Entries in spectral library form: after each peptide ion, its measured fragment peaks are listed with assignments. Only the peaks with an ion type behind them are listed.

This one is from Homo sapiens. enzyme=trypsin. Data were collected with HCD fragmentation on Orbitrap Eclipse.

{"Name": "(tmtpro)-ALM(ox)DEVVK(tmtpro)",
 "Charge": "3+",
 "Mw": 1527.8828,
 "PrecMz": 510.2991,
 "peak_list": [[217.081,4,"int. DE-CO"],[245.076,24,"int. DE"],[263.069,10,"int. M(ox)D"],[275.697,4,"y2++"],[305.213,10,"tag ion"],[348.255,4,"a1"],[376.152,5,"int. LM(ox)D"],[376.250,32,"b1"],[451.318,97,"y1"],[461.339,4,"a2"],[489.334,74,"b2"],[550.387,100,"y2"],[572.371,6,"b3-CH4SO"],[636.369,30,"b3"],[649.455,19,"y3"],[687.397,13,"b4-CH4SO"],[751.395,40,"b4"],[816.439,12,"b5-CH4SO"],[852.442,7,"a5"],[880.437,47,"b5"],[979.504,7,"b6"]]}
Estimated confidence: 0.99

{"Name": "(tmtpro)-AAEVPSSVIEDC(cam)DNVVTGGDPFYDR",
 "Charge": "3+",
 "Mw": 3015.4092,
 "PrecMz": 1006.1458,
 "peak_list": [[120.081,7,"imm(F)"],[136.075,10,"imm(Y)"],[158.092,8,"y1-NH3"],[167.081,7,"int. PS-H2O"],[175.118,42,"y1"],[185.092,6,"int. PS"],[217.133,17,"int. PF-CO"],[245.128,16,"int. PF"],[273.119,10,"y2-NH3"],[276.064,12,"int. DC(cam)"],[290.145,6,"y2"],[305.213,7,"tag ion"],[376.251,23,"b1"],[390.106,5,"int. C(cam)DN"],[436.182,9,"y3-NH3"],[447.288,22,"b2"],[453.209,8,"y3"],[523.218,8,"int. DPFY"],[548.336,10,"a3"],[576.330,96,"b3"],[647.404,15,"a4"],[675.398,100,"b4"],[697.329,100,"y5"],[926.395,6,"y8"],[928.502,9,"b7-H2O"],[946.512,8,"b7"],[1027.448,9,"y9"],[1027.574,5,"b8-H2O"],[1045.582,6,"b8"],[1126.515,7,"y10"]]}
Estimated confidence: 0.99